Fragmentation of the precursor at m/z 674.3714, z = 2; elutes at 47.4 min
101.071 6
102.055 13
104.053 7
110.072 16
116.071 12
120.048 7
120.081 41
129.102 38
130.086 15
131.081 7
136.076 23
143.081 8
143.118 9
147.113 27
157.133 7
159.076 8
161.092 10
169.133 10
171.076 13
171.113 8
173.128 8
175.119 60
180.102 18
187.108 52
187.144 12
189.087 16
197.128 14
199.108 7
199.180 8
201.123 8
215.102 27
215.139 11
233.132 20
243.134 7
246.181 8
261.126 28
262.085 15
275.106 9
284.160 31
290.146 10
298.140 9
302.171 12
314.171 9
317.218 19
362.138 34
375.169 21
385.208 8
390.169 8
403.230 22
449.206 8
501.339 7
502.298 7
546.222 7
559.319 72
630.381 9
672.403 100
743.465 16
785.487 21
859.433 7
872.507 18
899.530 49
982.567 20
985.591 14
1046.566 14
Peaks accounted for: y6 = 672.403; y5 = 559.319; y1 = 175.119; y8 = 899.530; b3-H2O = 284.160; y3 = 403.230; y7 = 785.487; internal-LM(+15.99)N = 375.169; y9-CH4SO = 982.567; b2 = 189.087; y9 = 1046.566; b2-H2O = 171.076; b3 = 302.171; y2 = 290.146; a2 = 161.092; b4-CH4SO = 385.208; b4 = 449.206; M immonium = 104.053; b5-NH3 = 546.222; y4 = 502.298
Top candidate: STLM(+15.99)NIIGVLDR
Probability correct: 0.99
Other contenders: none found
Modifications: oxidation on M4 | Elemental formula: C57H102N16O19S | Monoisotopic mass: 1346.7228 Da | Explained intensity: 44% | Backbone bonds with an ion: 10 of 11 | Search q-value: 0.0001 | Order taken from the database: S1-T2

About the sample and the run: The specimen is from Roseburia intestinalis L1-82. Sample details: strain: L1-82; genome: PRJNA30005; medium: YCFA with 0.5% glucose; time: mid-exponential phase. Protease for the digest: trypsin. Data were collected with HCD fragmentation on Q Exactive.